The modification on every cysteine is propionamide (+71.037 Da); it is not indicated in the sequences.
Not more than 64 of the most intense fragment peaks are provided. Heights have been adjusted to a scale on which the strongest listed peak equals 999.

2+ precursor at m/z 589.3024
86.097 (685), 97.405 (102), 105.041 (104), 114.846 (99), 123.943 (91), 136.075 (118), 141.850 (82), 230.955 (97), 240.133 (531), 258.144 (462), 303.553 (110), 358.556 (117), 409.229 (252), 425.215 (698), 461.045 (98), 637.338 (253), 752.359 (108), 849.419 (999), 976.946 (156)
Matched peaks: {"y3": 409.229, "y5": 637.338, "y6": 752.359, "y7": 849.419, "y7²⁺": 425.215, "b3": 258.144, "b3-H2O": 240.133, "imm L/I": 86.097}
Best match: GSLAPDVEPHR
Chance of being right: 0.99
Also possible: none close
Precursor mass error: +1.3 ppm
Share of listed intensity explained: 77%
Backbone bonds with an ion: 5 of 10
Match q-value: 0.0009
Protein match: L antigen family member 3 (LAGE3, A0A3Q1ME46)
Protein's organism: Bos taurus
Observed mass: 1176.590 Da
Residues whose order the peaks leave open: G1-L3, V7-E8, P9-R11

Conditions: The specimen is from Bos taurus. The sample: strain: German Holstein; material: kidney cortex and medulla; medium: total mixed ration, 15% crude protein. Protease: trypsin. Run on Q Exactive HF.